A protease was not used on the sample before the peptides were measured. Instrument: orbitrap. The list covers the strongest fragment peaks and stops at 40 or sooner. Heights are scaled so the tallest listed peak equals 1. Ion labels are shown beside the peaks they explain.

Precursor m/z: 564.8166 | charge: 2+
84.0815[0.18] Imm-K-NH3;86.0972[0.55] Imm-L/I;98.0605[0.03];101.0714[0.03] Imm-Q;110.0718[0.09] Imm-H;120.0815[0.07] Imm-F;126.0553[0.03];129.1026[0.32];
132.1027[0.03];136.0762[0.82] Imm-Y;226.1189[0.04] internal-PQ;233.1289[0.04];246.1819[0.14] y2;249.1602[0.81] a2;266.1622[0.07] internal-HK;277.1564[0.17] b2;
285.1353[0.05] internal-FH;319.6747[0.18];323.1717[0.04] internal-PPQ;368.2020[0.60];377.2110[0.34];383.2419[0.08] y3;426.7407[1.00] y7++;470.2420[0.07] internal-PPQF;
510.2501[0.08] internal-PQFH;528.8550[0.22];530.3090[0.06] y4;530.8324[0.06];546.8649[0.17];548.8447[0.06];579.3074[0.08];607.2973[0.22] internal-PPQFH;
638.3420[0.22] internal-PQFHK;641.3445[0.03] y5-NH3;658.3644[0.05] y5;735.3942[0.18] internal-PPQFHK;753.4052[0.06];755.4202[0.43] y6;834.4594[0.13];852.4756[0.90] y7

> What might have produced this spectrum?
IYPPQFHKV
Chance of being right: 99%
Not ruled out: -

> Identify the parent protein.
Ankyrin repeat and SOCS box protein 4 (ASB4, Q9Y574), residues 319 to 327.